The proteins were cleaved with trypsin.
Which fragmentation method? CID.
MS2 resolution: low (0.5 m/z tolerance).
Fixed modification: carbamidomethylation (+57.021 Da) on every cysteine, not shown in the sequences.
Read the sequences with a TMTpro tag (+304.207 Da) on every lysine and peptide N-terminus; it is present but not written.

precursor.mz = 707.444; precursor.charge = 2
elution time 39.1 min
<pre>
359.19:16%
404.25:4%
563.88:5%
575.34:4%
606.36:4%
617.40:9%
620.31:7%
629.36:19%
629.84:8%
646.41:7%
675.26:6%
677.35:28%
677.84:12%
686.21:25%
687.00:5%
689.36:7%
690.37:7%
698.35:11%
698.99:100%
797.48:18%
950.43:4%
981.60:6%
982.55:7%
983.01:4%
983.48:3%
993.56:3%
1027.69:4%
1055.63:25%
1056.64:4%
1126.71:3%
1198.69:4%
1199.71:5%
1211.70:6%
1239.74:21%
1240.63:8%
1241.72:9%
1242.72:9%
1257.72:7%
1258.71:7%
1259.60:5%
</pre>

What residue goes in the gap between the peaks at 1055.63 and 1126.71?
For a gap of 71.08, the match is alanine (A), with residue mass 71.04.

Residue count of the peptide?
Residue count: 10.

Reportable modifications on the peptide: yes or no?
No reportable modification.

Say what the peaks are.
359.19	y3
797.48	y7
404.25	b1
617.40	b3
1055.63	b7
1126.71	b8
1239.74	b9
993.56	y9-NH3
1027.69	a7
1211.70	a9
698.35	precursor-H2O^2+
1056.64	b7 13C
1240.63	b9 13C

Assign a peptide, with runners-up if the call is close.
VGRPIVEALR
ID confidence: 0.95
Next best: n/a

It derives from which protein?
Gem-associated protein 4 (GEMIN4, P57678), residues 42 to 51.

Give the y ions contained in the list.
y3 and y7.

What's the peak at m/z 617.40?
m/z: 617.40 | Ion: b3 | Description: the first 3 residues (VGR), charge 1+